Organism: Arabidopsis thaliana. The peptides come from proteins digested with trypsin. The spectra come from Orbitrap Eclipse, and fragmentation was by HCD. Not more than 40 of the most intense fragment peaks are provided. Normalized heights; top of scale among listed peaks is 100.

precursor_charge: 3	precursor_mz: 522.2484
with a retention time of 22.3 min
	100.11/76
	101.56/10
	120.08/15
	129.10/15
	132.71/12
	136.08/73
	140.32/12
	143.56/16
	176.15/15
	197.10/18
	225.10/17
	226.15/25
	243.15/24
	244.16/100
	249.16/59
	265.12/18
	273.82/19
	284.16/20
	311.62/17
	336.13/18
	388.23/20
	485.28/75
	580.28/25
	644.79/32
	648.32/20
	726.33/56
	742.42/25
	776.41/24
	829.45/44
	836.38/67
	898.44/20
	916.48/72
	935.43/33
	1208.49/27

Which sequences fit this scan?
IYESHVGMSSTEPK
Assignment confidence: 99%

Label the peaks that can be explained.
y1-H2O+ 129.10, imm Y 136.08, SH-CO internal 197.10, SH internal 225.10, y2-H2O+ 226.15, y2+ 244.16, a2+ 249.16, y11++ 580.28, y12++ 644.79, y6+ 648.32, y13++ 726.33, y8+ 836.38, y9+ 935.43

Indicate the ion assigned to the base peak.
The peak at m/z 244.16 belongs to y2+, i.e. the last 2 residues (PK), charge 1+.

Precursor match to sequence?
We calculate m/z 522.2486, so the error is -0.3 ppm.

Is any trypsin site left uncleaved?
Missed sites: 0.

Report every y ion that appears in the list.
y2, y6, y8, y9, y11, y12 and y13.